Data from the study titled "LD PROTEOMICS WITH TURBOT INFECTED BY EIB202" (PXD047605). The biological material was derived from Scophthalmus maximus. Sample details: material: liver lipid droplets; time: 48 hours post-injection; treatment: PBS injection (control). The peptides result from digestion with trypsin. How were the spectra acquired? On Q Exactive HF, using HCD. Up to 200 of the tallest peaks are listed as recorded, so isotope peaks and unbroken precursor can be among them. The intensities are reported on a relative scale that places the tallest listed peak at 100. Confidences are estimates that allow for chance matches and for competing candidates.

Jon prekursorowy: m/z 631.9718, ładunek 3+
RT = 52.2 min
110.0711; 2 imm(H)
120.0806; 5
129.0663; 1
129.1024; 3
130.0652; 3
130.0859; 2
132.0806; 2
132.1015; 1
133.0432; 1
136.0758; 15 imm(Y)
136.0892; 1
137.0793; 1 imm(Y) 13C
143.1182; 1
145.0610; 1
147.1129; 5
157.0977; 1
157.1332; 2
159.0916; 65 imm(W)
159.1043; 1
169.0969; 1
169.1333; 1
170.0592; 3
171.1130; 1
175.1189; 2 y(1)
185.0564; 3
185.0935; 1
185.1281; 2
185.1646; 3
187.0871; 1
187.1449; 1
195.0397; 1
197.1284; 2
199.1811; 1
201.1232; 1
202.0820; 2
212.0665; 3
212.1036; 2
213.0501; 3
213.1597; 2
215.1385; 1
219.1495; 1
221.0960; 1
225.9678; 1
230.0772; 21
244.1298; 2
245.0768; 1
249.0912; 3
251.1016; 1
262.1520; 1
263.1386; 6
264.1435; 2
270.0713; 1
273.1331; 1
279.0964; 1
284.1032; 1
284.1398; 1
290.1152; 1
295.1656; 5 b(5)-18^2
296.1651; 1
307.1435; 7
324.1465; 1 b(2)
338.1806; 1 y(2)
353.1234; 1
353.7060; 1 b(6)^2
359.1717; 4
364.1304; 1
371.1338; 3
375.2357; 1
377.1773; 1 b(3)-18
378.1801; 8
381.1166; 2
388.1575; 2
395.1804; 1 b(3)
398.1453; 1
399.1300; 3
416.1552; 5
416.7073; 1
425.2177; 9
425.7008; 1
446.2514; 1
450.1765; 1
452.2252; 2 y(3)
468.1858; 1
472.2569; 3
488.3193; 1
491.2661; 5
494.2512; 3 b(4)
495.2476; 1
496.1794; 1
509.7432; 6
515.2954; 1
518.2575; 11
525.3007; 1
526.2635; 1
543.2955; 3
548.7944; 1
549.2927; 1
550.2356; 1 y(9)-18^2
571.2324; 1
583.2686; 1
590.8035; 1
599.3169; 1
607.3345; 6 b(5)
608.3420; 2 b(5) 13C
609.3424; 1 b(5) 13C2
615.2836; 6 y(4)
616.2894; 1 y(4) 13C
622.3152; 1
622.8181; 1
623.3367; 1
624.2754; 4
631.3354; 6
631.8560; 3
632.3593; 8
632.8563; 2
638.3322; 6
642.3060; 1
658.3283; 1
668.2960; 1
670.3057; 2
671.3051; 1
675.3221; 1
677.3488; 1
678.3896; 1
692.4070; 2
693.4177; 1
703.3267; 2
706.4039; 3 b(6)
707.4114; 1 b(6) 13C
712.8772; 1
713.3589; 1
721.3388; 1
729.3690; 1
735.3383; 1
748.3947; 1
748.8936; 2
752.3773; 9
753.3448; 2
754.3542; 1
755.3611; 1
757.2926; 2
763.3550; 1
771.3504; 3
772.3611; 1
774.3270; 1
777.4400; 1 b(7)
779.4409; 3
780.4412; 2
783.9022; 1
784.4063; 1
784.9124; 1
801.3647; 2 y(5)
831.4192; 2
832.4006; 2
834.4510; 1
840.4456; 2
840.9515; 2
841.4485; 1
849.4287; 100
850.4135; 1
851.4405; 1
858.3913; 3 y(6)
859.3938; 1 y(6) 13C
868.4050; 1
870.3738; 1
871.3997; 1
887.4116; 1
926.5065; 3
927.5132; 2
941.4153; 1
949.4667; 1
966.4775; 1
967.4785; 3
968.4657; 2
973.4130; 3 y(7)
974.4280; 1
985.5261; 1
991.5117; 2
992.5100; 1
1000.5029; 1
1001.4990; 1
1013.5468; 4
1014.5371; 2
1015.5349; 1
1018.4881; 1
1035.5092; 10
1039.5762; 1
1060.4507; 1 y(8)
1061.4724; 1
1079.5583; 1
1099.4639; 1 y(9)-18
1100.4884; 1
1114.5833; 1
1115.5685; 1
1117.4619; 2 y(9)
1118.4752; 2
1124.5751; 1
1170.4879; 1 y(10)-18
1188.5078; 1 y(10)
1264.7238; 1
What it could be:
#1 HWAVIVAGSN(deam)GWYNYR: probable, 95%
Modifications: deamidation on N10 | Chemical formula: C89H120N24O23 | Calculated mass: 1892.8958 Da | Precursor error: -1.2 ppm | Cleavages seen: 14 of 15 | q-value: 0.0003 | Order not fixed by the main ion series: H1-W2